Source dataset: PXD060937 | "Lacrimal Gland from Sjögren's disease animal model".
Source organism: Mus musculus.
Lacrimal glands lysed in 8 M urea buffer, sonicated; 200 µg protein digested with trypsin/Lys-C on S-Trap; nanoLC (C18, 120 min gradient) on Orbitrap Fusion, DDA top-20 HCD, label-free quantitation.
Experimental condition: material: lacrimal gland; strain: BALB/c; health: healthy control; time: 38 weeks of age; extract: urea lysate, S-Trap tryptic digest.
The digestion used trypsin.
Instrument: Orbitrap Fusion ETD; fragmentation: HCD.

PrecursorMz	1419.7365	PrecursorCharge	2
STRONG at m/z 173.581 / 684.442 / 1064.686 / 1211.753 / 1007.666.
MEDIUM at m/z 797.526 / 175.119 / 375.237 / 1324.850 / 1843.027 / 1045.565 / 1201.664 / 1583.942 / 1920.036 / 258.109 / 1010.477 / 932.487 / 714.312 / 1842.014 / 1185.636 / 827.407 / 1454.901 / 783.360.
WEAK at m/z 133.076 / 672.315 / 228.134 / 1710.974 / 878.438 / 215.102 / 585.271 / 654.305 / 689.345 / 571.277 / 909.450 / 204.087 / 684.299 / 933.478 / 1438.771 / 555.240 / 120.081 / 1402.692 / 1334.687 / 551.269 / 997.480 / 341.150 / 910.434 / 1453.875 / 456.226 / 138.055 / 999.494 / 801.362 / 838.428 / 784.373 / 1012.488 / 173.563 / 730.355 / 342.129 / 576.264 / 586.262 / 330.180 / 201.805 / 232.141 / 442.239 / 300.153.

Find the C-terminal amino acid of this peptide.
R, arginine.

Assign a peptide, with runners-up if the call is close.
VDVQETEPVMQEEIFGPILPLVTVR
Estimated confidence: fairly high

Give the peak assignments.
imm F 120.081
y(1)+ 175.119
b(2)+ 215.102
internal VQ 228.134
internal QE 258.109
y(3)+ 375.237
internal PVMQ 456.226
b(5)+ 571.277
internal PVMQE 585.271
b(6)-H2O+ 654.305
b(6)+ 672.315
y(6)+ 684.442
internal PVMQEE 714.312
b(7)-H2O+ 783.360
y(7)+ 797.526
b(7)+ 801.362
b(9)+ 997.480
y(9)+ 1007.666
y(10)+ 1064.686
y(11)+ 1211.753
y(12)+ 1324.850
y(13)+ 1453.875
y(15)+ 1710.974
y(16)+ 1842.014
y(16)+ isotope 1843.027

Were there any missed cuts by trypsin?
None present.

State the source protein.
Aldehyde dehydrogenase family 3 member B2 (Aldh3b2, E9Q3E1), residues 335 to 359; the same sequence is also encoded elsewhere (other genes: 2).

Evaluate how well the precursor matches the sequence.
The error is -10.6 ppm relative to the theoretical m/z of 1419.7515.

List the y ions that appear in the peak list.
y1, y3, y6, y7, y9, y10, y11, y12, y13, y15 and y16.